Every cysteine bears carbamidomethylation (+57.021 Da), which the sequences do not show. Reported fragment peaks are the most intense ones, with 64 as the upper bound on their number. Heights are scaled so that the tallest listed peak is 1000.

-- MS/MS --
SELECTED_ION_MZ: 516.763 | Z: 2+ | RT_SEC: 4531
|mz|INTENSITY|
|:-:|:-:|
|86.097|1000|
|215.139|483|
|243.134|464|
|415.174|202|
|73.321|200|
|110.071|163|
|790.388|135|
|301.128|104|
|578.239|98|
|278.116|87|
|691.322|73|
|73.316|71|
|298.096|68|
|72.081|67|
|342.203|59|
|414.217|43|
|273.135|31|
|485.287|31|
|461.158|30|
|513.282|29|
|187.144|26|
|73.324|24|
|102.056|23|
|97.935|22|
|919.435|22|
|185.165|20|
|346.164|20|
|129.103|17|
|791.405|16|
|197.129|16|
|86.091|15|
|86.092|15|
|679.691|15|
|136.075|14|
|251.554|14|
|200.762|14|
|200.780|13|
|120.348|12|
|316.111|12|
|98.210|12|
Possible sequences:
1) IEVLYHCV | confident
Calculated mass: 1031.5110 Da
Backbone bonds with an ion: 6 of 7
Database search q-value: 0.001
Termini: one end was not made by the enzyme
Stretches of unproven order: C7-V8
Marked peaks:
72.081 → imm(V)
86.097 → imm(L/I)
102.056 → imm(E)
110.071 → imm(H)
136.075 → imm(Y)
215.139 → a_2
243.134 → b_2
273.135 → int YH-28
278.116 → y_2
298.096 → int HC
301.128 → int YH
342.203 → b_3
346.164 → y_5(2+)
415.174 → y_3
461.158 → int YHC
513.282 → int VLYH
578.239 → y_4
691.322 → y_5
790.388 → y_6
919.435 → y_7

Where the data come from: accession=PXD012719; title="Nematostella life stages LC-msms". The sample was sourced from Nematostella vectensis. Protein cleavage by trypsin. For these measurements the instrument was Q Exactive and fragmentation was done by HCD.